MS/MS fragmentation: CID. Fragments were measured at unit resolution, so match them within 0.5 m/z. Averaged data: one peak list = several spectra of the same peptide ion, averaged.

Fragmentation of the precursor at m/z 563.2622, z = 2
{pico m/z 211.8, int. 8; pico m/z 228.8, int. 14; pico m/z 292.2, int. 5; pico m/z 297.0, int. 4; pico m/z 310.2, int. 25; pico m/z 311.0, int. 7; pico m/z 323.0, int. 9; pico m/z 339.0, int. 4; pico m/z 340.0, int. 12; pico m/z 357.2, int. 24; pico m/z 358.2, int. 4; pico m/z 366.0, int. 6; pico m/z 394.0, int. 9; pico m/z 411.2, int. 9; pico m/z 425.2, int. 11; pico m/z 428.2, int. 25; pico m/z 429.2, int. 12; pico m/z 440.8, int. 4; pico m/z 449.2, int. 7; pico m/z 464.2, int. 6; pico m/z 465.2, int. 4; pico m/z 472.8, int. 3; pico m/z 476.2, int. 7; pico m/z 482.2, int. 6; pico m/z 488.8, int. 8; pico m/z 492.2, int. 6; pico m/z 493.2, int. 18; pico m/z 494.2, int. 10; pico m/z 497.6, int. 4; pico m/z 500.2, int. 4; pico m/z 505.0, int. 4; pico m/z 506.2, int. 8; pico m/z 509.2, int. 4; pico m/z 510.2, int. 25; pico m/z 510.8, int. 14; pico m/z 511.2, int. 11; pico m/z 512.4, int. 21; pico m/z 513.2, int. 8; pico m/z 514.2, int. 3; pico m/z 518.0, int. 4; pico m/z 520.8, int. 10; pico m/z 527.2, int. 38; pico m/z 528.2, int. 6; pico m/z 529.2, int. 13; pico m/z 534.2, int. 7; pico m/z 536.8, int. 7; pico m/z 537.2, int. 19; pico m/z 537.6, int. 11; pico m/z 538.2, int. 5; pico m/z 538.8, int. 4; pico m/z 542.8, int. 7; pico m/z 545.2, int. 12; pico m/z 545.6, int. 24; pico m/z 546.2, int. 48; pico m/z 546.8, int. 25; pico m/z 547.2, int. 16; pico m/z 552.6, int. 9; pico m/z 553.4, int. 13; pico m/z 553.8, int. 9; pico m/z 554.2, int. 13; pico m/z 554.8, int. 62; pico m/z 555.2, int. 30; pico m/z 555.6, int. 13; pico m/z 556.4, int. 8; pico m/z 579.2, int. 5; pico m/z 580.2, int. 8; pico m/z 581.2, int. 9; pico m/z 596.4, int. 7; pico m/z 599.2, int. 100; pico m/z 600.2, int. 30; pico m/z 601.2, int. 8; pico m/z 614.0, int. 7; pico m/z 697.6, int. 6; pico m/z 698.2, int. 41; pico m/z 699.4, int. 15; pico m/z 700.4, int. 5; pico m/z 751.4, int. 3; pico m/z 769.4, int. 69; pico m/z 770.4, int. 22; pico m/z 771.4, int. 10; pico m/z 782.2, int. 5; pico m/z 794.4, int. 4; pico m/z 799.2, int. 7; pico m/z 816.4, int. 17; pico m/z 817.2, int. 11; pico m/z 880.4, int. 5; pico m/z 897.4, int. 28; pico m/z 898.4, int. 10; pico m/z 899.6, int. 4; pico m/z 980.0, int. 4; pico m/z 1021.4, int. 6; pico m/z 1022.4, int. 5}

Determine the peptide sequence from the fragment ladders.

The precursor, m/z 563.2622 with charge state 2+, has neutral mass 1124.510 Da.

y series, C-terminal residue first, counted from water plus a proton (19.018):
y2 310.2: +291.2 = a gap that fits K/Q + Y (order open)
y3 425.2: +115.0 = D
y5 599.2: +174.0 = a gap that fits A + C, or S + S (order open)
y6 698.2: +99.0 = V
y7 769.4: +71.2 = A
y8 897.4: +128.0 = K/Q
MH+ - last y ion: 228.1 = a gap that fits D + L/I, or E + V, or M + P, or N + N (order open)

The b ladder begins at 1.007 (a proton) and is read from the N-terminus:
b ion 357.2: +356.2 = unidentified residues
b ion 428.2: +71.0 = A
b ion 527.2: +99.0 = V
b ion 816.4: +289.2 = a gap that fits C + W (order open)
End of the b ladder to MH+ - H2O: 291.1 = a gap that fits K/Q + Y (order open)

That gives [gap 228.1](K/Q)AV[gap 174.0]D[gap 291.2]; these steps do not settle the rest.

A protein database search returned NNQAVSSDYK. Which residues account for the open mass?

228.1: NN, 228.086 by calculation
174.0: SS, 174.064 by calculation
291.2: YK, 291.158 by calculation
Peptide mass: 1124.510 Da (calculated).

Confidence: almost certain
Assigned peaks:
  292.2 y2-H2O
  310.2 y2
  357.2 b3
  358.2 b3 iso1
  411.2 b4-NH3
  425.2 y3
  428.2 b4
  449.2 y8^2
  509.2 b5-H2O
  510.2 b5-NH3
  527.2 b5
  528.2 b5 iso1
  555.2 precursor-NH3^2
  599.2 y5
  600.2 y5 iso1
  698.2 y6
  751.4 y7-H2O
  769.4 y7
  770.4 y7 iso1
  816.4 b8
  880.4 y8-NH3
  897.4 y8
  898.4 y8 iso1